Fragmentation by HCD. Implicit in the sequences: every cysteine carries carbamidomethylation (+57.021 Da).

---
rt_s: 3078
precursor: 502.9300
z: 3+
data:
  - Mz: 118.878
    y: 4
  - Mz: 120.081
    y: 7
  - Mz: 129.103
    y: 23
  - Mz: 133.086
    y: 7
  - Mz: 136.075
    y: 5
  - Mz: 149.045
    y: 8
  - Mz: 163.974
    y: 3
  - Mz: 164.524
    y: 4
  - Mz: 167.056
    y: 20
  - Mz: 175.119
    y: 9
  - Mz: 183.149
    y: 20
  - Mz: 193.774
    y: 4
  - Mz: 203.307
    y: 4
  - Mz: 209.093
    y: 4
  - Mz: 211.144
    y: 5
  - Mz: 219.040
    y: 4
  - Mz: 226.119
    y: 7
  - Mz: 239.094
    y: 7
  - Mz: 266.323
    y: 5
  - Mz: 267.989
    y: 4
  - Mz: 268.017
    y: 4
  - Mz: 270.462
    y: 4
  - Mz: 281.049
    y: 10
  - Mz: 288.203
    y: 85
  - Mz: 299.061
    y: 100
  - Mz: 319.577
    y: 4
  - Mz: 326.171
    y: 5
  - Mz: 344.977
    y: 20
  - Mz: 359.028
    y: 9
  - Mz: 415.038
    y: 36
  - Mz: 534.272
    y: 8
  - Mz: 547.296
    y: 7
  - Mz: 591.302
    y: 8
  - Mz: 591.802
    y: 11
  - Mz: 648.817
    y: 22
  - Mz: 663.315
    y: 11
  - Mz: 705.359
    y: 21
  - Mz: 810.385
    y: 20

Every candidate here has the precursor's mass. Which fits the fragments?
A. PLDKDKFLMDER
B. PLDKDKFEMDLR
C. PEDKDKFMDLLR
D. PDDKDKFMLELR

Answer: B
The number of matched b and y ions is 8 for A, 10 for B, 3 for C and 3 for D.

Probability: 0.90
Annotation:
imm F	120.08
y1	175.12
a2	183.15
b2	211.14
y2	288.20
b3	326.17
y4	534.27
y9++	591.30
y9++ iso1	591.80
y10++	648.82
y5	663.32
y11++	705.36
y6	810.39